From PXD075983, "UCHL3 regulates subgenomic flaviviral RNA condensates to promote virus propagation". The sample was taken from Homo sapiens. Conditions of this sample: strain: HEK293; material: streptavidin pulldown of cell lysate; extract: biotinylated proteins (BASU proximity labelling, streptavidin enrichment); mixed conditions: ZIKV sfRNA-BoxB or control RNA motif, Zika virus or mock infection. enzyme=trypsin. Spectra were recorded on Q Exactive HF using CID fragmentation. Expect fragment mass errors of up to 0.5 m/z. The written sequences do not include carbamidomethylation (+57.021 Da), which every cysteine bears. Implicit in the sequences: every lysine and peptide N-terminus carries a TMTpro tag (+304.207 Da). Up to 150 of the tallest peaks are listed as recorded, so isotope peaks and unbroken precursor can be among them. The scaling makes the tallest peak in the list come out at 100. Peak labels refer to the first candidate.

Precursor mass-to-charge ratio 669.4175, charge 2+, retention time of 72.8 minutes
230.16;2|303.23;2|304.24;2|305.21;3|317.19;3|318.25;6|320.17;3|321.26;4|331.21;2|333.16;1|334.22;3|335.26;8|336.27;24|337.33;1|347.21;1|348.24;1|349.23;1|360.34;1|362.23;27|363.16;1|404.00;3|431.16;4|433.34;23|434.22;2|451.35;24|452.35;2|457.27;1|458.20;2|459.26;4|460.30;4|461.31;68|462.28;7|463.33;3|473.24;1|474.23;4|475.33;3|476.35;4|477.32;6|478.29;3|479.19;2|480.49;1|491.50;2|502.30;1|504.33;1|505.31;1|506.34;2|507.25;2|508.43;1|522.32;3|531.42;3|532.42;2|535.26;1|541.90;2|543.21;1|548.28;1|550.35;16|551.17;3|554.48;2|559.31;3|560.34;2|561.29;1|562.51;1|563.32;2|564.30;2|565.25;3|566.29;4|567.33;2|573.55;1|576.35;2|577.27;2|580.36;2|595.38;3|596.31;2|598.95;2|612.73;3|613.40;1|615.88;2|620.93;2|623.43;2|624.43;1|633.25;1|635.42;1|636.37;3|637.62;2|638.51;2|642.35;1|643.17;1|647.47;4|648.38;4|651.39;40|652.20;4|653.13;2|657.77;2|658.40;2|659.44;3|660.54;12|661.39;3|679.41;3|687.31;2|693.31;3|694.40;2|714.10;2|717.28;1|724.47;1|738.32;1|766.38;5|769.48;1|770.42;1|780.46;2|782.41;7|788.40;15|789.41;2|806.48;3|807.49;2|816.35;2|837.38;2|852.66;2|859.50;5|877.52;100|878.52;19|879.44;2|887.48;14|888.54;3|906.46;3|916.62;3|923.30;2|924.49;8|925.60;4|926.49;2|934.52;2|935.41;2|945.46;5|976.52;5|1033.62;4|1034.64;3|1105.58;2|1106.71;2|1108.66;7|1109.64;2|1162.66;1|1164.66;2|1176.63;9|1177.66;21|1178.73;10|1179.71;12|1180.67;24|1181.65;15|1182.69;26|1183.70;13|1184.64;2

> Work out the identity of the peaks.
877.52 y5, 461.31 b2, 362.23 b1, 451.35 y1, 433.34 a2 or y1-H2O, 878.52 y5 M+1, 550.35 y2, 788.40 b5, 887.48 b6, 660.54 prec-H2O++, 462.28 b2 M+1, 976.52 y6, 659.44 b4, 888.54 b6 M+1, 334.22 a1, 551.17 y2 M+1, 679.41 y3, 452.35 y1 M+1, 780.46 y4, 789.41 b5 M+1, 363.16 b1 M+1

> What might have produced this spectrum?
GVPTEVK, 98%

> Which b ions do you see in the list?
b1, b2, b4, b5 and b6.

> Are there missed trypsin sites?
Count: 0.

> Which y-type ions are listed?
y1, y2, y3, y4, y5 and y6.

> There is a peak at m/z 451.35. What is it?
m/z 451.35, ion y1, the last residue (K), charge 1+.